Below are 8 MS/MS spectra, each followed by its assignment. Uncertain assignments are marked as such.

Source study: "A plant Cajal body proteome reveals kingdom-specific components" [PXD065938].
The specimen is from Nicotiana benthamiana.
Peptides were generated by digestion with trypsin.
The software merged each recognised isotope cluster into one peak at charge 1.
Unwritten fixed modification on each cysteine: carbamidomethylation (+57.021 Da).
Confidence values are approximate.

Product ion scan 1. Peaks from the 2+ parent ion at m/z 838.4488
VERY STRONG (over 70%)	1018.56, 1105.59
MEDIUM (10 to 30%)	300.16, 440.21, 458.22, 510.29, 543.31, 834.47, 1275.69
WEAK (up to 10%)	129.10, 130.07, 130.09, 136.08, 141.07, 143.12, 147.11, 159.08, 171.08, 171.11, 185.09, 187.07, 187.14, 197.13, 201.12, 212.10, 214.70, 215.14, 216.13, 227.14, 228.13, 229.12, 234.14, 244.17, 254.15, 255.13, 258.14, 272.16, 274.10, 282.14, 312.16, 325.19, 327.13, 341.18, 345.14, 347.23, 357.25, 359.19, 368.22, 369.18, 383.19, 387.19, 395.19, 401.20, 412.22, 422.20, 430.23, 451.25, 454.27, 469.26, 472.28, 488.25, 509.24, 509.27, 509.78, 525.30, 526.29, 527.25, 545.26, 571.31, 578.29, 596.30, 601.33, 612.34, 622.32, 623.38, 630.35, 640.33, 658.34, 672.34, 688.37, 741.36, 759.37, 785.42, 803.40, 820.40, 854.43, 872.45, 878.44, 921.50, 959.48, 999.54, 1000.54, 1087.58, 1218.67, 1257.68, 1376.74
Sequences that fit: {"LASEGLSVSSALLDGEK": 0.80, "anything else": 0.20}
Labelled peaks: 129.10: y1-H2O, 130.09: y1-NH3, 141.07: AS-H2O internal, 143.12: GL-CO internal, 147.11: y1, 159.08: AS internal, 171.11: GL internal, 187.07: EG internal, 201.12: LS internal, 229.12: LD internal, 244.17: a3, 254.15: b3-H2O, 258.14: y2-H2O, 272.16: b3, 274.10: SEG internal, 282.14: EGL-H2O internal, 300.16: EGL internal, 345.14: ASEG internal, 359.19: SSAL internal, 383.19: b4-H2O, 387.19: SEGL internal, 401.20: b4, 430.23: a5, 440.21: b5-H2O, 458.22: b5, 543.31: a6, 571.31: b6, 630.35: a7, 640.33: b7-H2O, 658.34: b7, 1257.68: y13-H2O

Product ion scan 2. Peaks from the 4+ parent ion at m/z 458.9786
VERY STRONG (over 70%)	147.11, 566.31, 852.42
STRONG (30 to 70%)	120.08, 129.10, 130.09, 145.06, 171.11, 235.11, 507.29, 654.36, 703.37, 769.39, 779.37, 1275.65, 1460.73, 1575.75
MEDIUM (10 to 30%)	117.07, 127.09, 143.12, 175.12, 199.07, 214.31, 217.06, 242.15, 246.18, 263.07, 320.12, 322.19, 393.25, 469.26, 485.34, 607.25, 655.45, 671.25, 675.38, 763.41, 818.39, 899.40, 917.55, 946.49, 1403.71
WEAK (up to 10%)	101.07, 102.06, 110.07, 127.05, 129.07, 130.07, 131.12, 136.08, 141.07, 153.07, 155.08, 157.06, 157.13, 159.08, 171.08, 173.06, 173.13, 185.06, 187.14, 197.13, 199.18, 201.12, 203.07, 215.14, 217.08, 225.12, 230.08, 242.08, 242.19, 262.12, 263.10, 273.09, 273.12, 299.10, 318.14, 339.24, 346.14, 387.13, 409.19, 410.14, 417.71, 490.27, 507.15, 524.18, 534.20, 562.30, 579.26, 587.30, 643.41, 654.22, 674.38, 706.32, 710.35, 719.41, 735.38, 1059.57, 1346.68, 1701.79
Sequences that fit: {"LGSN[Deamidated]GGASEIKDHPFFR": 0.90}
Mods: deamidation on N4 | Cleavages seen: 14 of 16
Labelled peaks: 102.06: immonium E, 110.07: immonium H, 120.08: immonium F, 143.12: a2, 171.11: b2, 175.12: y1, 230.08: N[Deamidated]GG internal, 273.12: GGAS internal, 322.19: y2, 469.26: y3, 566.31: y4, 703.37: y5, 779.37: y14-H2O²⁺, 818.39: y6, 946.49: y7, 1059.57: y8, 1275.65: y10, 1346.68: y11, 1403.71: y12, 1460.73: y13, 1575.75: y14, 1701.79: y16-H2O

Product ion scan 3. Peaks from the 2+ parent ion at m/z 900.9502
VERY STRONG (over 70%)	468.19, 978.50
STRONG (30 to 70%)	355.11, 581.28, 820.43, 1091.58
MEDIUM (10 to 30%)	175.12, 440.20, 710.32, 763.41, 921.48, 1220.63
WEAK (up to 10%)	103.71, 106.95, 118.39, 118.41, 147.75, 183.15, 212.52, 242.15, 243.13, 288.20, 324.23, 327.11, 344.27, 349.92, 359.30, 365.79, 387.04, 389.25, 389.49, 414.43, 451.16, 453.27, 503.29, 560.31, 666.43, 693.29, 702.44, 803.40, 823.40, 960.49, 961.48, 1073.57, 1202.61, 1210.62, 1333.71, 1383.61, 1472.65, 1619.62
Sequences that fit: {"CN[Ammonia-loss]PLLELGTGPYNTIR": 0.75, "anything else": 0.25}
Labelled peaks: 175.12: y1, 243.13: LE internal, 288.20: y2, 324.23: PLL internal, 327.11: a3, 355.11: b3, 389.25: y3, 440.20: a4, 451.16: b4-NH3, 453.27: PLLE internal, 468.19: b4, 503.29: y4, 581.28: b5, 693.29: b6-NH3, 710.32: b6, 763.41: y6, 803.40: y7-NH3, 820.43: y7, 823.40: b7, 921.48: y8, 960.49: y9-H2O, 961.48: y9-NH3, 978.50: y9, 1073.57: y10-H2O, 1091.58: y10, 1202.61: y11-H2O, 1220.63: y11, 1333.71: y12

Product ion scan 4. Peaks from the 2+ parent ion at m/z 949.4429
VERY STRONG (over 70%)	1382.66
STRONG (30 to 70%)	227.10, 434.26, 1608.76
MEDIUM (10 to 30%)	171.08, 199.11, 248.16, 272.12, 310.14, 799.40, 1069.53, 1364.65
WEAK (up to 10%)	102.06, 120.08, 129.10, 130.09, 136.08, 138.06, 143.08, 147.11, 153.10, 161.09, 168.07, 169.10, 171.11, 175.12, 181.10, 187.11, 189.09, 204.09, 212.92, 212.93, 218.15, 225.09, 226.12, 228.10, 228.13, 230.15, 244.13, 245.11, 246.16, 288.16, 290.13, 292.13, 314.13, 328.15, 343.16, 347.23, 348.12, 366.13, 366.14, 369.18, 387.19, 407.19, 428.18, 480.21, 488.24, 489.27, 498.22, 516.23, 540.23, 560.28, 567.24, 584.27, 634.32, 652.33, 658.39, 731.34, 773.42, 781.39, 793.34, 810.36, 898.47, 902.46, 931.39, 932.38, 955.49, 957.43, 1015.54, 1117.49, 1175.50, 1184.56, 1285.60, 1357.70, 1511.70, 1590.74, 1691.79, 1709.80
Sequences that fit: {"TSTPEPTDNGVFW[Dioxidation]SVTK": 0.90}
Mods: dioxidation on W13 | Cleavages seen: 15 of 16 | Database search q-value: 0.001
Labelled peaks: 102.06: immonium E, 120.08: immonium F, 129.10: y1-H2O, 130.09: y1-NH3, 147.11: y1, 161.09: a2, 169.10: SV-H2O internal, 171.08: b2-H2O, 171.11: TP-CO internal, 181.10: TP-H2O internal, 187.11: SV internal, 189.09: b2, 199.11: TP internal, 227.10: PE internal, 230.15: y2-H2O, 248.16: y2, 272.12: b3-H2O, 288.16: SVT internal, 290.13: b3, 310.14: TPE-H2O internal, 314.13: PTD internal, 328.15: TPE internal, 347.23: y3, 366.14: FW[Dioxidation] internal, 369.18: b4-H2O, 387.19: b4, 428.18: PTDN internal, 434.26: y4, 488.24: a5, 498.22: b5-H2O, 516.23: b5, 540.23: PEPTD internal, 584.27: y10-NH3²⁺, 634.32: y5-H2O, 652.33: y5, 781.39: y6-H2O, 799.40: y6, 898.47: y7, 955.49: y8, 1069.53: y9, 1184.56: y10, 1285.60: y11, 1364.65: y12-H2O, 1382.66: y12, 1511.70: y13, 1590.74: y14-H2O, 1608.76: y14, 1691.79: y15-H2O, 1709.80: y15

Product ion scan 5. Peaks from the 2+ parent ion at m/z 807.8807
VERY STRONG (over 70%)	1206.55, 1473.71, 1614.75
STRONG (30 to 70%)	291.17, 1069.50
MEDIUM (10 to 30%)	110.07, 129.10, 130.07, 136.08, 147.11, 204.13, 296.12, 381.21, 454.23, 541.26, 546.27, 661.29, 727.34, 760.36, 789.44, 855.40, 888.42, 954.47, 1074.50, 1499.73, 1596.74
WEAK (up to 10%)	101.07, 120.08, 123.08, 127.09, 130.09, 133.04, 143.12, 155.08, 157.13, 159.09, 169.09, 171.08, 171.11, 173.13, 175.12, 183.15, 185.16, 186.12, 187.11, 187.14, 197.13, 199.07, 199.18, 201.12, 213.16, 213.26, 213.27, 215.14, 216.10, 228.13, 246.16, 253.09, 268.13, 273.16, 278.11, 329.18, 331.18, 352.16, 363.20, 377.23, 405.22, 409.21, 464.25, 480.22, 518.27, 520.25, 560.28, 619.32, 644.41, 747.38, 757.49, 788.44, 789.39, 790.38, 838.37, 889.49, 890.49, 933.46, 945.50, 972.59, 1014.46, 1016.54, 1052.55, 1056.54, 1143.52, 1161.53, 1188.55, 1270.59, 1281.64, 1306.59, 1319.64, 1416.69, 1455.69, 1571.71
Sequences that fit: {"[Delta:H(2)C(2)]-DGPIHDVQWSYSGK": 0.85, "anything else": 0.15}
Mods: an acetaldehyde adduct on the N-terminus | Cleavages seen: 13 of 13 | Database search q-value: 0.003
Labelled peaks: 101.07: immonium Q, 110.07: immonium H, 127.09: GP-CO internal, 129.10: y1-H2O, 130.09: y1-NH3, 136.08: immonium Y, 147.11: y1, 155.08: GP internal, 159.09: immonium W, 171.08: a2, 186.12: y2-H2O, 187.11: y2-NH3, 199.07: b2, 204.13: y2, 228.13: VQ internal, 253.09: HD internal, 268.13: a3, 273.16: y3-H2O, 278.11: b3-H2O, 291.17: y3, 296.12: b3, 352.16: HDV internal, 381.21: a4, 405.22: GPIH internal, 409.21: b4, 454.23: y4, 480.22: HDVQ internal, 518.27: a5, 541.26: y5, 546.27: b5, 661.29: b6, 727.34: y6, 760.36: b7, 838.37: y7-NH3, 855.40: y7, 888.42: b8, 954.47: y8, 1069.50: y9, 1074.50: b9, 1143.52: b10-H2O, 1161.53: b10, 1188.55: y10-H2O, 1206.55: y10, 1306.59: b11-H2O, 1319.64: y11, 1416.69: y12, 1455.69: y13-H2O, 1473.71: y13, 1614.75: p

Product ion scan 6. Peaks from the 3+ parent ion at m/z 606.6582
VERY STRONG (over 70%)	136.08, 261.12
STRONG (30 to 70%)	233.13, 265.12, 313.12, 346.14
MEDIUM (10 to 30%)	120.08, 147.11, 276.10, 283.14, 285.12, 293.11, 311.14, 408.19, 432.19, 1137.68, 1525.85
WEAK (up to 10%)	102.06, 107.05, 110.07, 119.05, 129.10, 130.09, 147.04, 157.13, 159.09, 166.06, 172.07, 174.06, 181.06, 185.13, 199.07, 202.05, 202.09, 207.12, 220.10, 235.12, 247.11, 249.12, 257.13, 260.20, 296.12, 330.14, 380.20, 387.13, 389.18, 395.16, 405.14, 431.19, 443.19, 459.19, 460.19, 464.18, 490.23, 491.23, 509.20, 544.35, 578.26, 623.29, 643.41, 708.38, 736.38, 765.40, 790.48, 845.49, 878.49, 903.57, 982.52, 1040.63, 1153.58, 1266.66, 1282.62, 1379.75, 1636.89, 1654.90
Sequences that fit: {"YEGW[Dioxidation]LPHLFVGNLLK": 0.85, "anything else": 0.15}
Mods: dioxidation on W4 | Cleavages seen: 10 of 14 | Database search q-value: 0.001
Labelled peaks: 102.06: immonium E, 110.07: immonium H, 120.08: immonium F, 129.10: y1-H2O, 130.09: y1-NH3, 136.08: immonium Y, 147.11: y1, 159.09: immonium W, 260.20: y2, 265.12: a2, 293.11: b2, 387.13: EGW[Dioxidation]-H2O internal, 389.18: GW[Dioxidation]L internal, 405.14: EGW[Dioxidation] internal, 544.35: y5, 643.41: y6, 790.48: y7, 903.57: y8, 1040.63: y9, 1137.68: y10, 1525.85: y13, 1636.89: y14-H2O, 1654.90: y14

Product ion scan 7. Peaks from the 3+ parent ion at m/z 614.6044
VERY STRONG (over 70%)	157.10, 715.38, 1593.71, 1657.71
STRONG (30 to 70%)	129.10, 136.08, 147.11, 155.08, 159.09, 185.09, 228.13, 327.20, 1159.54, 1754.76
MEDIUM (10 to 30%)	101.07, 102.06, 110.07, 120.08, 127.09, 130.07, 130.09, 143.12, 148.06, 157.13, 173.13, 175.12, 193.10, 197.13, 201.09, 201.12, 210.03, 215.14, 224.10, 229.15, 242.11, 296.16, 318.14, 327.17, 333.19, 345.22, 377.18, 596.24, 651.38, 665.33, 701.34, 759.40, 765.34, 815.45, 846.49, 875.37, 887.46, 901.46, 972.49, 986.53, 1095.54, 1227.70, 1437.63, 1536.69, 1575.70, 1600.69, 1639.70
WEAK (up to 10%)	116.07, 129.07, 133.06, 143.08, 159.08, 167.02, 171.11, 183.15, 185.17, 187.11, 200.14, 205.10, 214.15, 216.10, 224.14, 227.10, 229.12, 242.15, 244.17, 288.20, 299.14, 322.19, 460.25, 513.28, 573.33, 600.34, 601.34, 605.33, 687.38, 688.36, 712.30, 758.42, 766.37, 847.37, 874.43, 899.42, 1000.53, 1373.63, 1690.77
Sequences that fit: {"SPGYYDGRYWTM[Dioxidation]WK": 0.80, "SPGYYDGRYW[Dioxidation]TMWK": 0.05}
Labelled peaks for the first candidate: 129.10: y1-H2O, 130.09: y1-NH3, 136.08: immonium Y, 147.11: y1, 157.10: a2, 159.09: immonium W, 185.09: b2, 224.10: b3-H2O, 242.11: b3, 299.14: y4²⁺, 318.14: PGY internal, 333.19: y2, 596.24: PGYYD internal, 765.34: y5-H2O, 1159.54: y8, 1437.63: y10, 1600.69: y11, 1639.70: y12-H2O, 1657.71: y12, 1754.76: y13

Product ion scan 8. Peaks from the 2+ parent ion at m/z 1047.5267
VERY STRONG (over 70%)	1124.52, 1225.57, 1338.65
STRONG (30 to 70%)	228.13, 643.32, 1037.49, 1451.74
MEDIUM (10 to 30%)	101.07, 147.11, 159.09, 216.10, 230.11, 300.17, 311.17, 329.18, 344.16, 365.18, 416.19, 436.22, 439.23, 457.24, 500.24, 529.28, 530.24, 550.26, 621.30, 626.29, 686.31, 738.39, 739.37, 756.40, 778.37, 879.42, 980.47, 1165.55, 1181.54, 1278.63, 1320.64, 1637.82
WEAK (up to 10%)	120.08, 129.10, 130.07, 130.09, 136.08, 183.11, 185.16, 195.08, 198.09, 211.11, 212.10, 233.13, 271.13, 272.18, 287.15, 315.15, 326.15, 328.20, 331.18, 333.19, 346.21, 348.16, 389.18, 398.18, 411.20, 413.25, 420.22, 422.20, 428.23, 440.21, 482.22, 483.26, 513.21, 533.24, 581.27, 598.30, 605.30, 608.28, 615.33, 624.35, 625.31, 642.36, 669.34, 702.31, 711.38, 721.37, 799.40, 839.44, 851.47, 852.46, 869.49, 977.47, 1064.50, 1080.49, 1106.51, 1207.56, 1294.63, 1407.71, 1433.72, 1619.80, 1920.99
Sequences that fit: {"DTIAEIITSIRNADM[Dioxidation]DRK": 0.20, "TNQIVKARQLFDEM[Oxidation]PCK": 0.05, "anything else": 0.75}
Labelled peaks for the first candidate: 129.10: y1-H2O, 130.09: y1-NH3, 147.11: y1, 530.24: b5, 581.27: y4, 625.31: b6-H2O, 643.32: b6, 738.39: b7-H2O, 756.40: b7, 839.44: b8-H2O, 1037.49: y8, 1320.64: y11-H2O, 1338.65: y11, 1433.72: y12-H2O, 1451.74: y12